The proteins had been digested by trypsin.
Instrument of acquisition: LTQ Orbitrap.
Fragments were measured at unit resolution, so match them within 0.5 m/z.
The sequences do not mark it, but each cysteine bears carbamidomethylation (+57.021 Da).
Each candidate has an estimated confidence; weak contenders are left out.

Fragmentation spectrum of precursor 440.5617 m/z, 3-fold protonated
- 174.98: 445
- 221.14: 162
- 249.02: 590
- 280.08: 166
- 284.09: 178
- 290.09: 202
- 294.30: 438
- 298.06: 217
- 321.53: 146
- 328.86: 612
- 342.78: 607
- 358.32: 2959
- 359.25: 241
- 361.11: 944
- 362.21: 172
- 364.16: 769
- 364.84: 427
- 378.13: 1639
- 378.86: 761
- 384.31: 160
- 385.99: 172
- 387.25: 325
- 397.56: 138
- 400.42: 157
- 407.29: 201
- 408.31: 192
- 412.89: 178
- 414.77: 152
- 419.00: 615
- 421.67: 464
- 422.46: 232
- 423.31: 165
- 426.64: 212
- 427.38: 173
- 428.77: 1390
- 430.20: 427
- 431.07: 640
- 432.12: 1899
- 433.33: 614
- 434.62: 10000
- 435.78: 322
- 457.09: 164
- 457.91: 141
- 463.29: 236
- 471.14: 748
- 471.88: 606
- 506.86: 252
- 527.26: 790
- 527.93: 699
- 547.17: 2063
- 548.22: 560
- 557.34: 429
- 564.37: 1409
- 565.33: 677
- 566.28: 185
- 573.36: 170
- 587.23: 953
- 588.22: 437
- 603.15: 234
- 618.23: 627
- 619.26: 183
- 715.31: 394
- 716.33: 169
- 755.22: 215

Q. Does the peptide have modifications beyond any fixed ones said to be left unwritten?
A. No, none to report.

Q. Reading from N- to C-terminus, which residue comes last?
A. R, that is, arginine.

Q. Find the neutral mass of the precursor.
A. 1318.663 Da, from (m/z − 1.00728) × 3.

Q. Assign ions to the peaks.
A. [(174.98, "y(1)"), (290.09, "y(2)"), (361.11, "y(3)"), (432.12, "y(4)"), (547.17, "y(5)"), (618.23, "y(6)"), (715.31, "y(7)"), (358.32, "y(7)++"), (463.29, "y(9)++"), (527.26, "y(10)++"), (387.25, "b(7)++"), (249.02, "b(2)-H2O"), (564.37, "b(11)-H2O++"), (378.13, "b(3)-NH3 or b(7)-H2O++"), (434.62, "precursor-H2O+++"), (362.21, "y(3) iso1"), (548.22, "y(5) iso1"), (619.26, "y(6) iso1"), (716.33, "y(7) iso1")]

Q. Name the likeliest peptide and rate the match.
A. EHKPLPADAADR
Confidence: 99%
Close rivals: none